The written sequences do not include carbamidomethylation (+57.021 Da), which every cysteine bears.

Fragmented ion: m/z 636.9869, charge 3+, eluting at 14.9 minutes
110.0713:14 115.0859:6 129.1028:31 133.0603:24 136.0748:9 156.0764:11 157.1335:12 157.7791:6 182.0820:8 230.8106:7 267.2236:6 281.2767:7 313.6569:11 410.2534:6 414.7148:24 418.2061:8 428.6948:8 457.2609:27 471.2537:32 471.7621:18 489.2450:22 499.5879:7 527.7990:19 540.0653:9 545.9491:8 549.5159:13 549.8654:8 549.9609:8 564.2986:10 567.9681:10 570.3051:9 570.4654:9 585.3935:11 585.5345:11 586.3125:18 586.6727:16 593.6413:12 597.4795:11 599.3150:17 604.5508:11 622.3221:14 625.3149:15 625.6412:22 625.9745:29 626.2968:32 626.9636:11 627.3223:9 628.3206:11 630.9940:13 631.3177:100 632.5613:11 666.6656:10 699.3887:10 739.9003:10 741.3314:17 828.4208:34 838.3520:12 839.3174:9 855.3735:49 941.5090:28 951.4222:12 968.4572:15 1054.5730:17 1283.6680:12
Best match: KRTSPEELLNDHAREN (0.99)
Modifications: none
Precursor error: -3.2 ppm
Share of listed intensity explained: 49%
Bonds covered: 9 of 15
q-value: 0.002
Annotation:
mz,ion
110.0713,imm. H
133.0603,y1
313.6569,y5(2+)
414.7148,b7(2+)
418.2061,y3
471.2537,b8(2+)
489.2450,y4
527.7990,b9(2+)
626.2968,y5
630.9940,precursor-H2O(3+)
631.3177,precursor-NH3(3+)
699.3887,b6
741.3314,y6
828.4208,b7
838.3520,y7-NH3
855.3735,y7
941.5090,b8
951.4222,y8-NH3
968.4572,y8
1054.5730,b9
1283.6680,b11

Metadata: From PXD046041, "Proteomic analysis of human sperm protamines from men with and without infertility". Taxon: Homo sapiens. Conditions of this sample: material: sperm; extract: acid-extracted protamines, gel bands of protamine 1 and 2. Digestion: chymotrypsin. Instrument used: Orbitrap Fusion Lumos.